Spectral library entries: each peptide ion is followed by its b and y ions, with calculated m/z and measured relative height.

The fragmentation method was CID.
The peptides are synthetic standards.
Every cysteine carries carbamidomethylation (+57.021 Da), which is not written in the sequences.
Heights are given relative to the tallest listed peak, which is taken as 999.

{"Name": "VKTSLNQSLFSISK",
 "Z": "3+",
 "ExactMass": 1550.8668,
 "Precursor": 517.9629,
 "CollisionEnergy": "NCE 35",
 "mz": [147.113,174.118,217.634,228.171,234.145,265.171,291.168,322.192,329.218,347.710,386.222,391.226,416.250,429.738,434.261,455.256,486.280,512.277,529.334,559.814,568.819,581.329,603.330,612.335,643.377,659.872,662.859,694.413,703.388,771.436,781.445,858.468,909.504,971.552,1023.547,1118.620,1136.631,1205.652],
 "h": [2,1,3,92,48,4,46,45,16,92,135,40,34,106,190,85,276,29,78,65,16,999,29,12,96,20,140,419,39,45,380,39,46,18,5,1,1,1],
 "annotation": ["y1","y3++","y4++","b2","y2","b5++","y5++","b6++","b3","y6++","b7++","y7++","b4","b8++","y4","y8++","b9++","y9++","b5","b10++","y10++","y5","b11++","y11++","b6","b12++","y12++","y6","b13++","b7","y7","b8","y8","b9","y9","b10","y10","b11"]}

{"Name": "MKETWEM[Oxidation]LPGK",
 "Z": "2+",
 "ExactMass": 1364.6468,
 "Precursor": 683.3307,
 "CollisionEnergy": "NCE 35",
 "mz": [204.134,260.143,281.157,301.187,389.185,414.271,438.718,489.242,490.233,561.307,581.767,610.278,617.810,676.312,690.349,805.355,876.428,952.390,977.476,1065.474,1106.519,1162.527,1219.549,1234.614],
 "h": [14,197,4,459,206,102,10,2,135,218,2,22,240,146,117,139,346,96,594,621,999,46,55,35],
 "annotation": ["y2","b2","y5++","y3","b3","y4","y7++","y8++","b4","y5","b9++","b10++","y10++","b5","y6","b6","y7","b7","y8","b8","y9","b9","b10","y10"]}

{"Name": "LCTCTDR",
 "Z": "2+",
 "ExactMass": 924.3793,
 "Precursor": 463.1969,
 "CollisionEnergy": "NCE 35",
 "mz": [175.119,274.122,276.116,290.146,326.640,375.170,391.194,406.655,535.200,551.224,636.248,652.272,751.275,812.303],
 "h": [49,253,6,22,7,49,68,822,29,163,12,999,49,81],
 "annotation": ["y1","b2","y4++","y2","y5++","b3","y3","y6++","b4","y4","b5","y5","b6","y6"]}